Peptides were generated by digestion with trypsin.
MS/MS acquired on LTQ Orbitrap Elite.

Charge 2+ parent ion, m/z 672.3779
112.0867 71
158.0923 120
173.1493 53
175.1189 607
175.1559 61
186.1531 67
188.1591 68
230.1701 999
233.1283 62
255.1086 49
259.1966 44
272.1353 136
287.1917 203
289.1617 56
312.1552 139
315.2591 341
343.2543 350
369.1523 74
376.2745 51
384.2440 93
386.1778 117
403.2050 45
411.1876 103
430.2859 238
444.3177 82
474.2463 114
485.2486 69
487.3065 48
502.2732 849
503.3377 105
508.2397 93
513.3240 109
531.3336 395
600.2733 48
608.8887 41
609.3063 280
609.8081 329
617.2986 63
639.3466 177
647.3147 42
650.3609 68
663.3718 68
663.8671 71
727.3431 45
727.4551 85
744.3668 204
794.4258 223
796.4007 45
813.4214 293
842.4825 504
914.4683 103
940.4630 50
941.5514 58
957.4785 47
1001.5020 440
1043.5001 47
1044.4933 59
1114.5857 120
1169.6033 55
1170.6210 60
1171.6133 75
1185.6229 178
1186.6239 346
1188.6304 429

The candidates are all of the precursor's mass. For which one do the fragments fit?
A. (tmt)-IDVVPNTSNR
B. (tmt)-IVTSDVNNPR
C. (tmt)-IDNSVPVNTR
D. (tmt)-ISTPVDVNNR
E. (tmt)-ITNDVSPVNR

D ((tmt)-ISTPVDVNNR).

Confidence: 99%
Labelled peaks: R-NH3 immonium = 112.0867; y1-NH3 = 158.0923; y1 = 175.1189; whole tag = 230.1701; y2-NH3 = 272.1353; y2 = 289.1617; int PVD = 312.1552; a1 = 315.2591; b1 = 343.2543; y3-NH3 = 386.1778; y3 = 403.2050; b2 = 430.2859; y4-NH3 = 485.2486; y4 = 502.2732; a3 = 503.3377; b3-H2O = 513.3240; b3 = 531.3336; y5-NH3 = 600.2733; y5 = 617.2986; precursor-H2O^2 = 663.3718; precursor-NH3^2 = 663.8671; b5 = 727.4551; y7-NH3 = 796.4007; y7 = 813.4214; b6 = 842.4825; y8 = 914.4683; b7 = 941.5514; y9 = 1001.5020